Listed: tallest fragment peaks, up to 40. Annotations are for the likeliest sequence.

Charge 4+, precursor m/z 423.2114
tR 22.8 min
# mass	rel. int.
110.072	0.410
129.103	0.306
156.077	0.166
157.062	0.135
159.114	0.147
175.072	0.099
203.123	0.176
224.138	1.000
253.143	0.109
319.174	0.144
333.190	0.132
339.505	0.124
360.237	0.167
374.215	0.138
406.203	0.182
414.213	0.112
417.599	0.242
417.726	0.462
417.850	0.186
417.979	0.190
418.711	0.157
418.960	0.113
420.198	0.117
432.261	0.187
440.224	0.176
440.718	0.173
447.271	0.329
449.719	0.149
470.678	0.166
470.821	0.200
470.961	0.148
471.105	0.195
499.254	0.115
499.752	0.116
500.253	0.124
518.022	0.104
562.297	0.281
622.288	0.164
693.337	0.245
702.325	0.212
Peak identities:
| m/z | ion |
|---|---|
| 360.237 | y3 |
| 447.271 | y4 |
| 224.138 | y4^2+ |
| 562.297 | y5 |
| 693.337 | y6 |
| 440.224 | y8^2+ |
| 339.505 | y9^3+ |
| 406.203 | b7^2+ |
| 449.719 | b8^2+ |
| 499.254 | b9^2+ |
| 622.288 | b11^2+ |
| 129.103 | y1-18 |
| 499.752 | y9-18^2+ |
| 440.718 | b8-18^2+ |
| 175.072 | a2 |
| 418.711 | prec-18^4+ |
| 418.960 | prec-17^4+ |
| 110.072 | imm(H) |
| 500.253 | y9-18^2+ isotope |
Peptide call: SDKEITHSVMDSGRK (prob. 0.99)
Elemental formula: C68H116N22O26S | Monoisotopic mass: 1688.8152 Da | Error: +0.8 ppm | Intensity explained: 55% | Taxon: Homo sapiens | Observed mass: 1688.816 Da | Order taken from the database: S1-T6, G13-K15

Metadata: The sample was prepared from Homo sapiens. MS2 fragmentation method: HCD.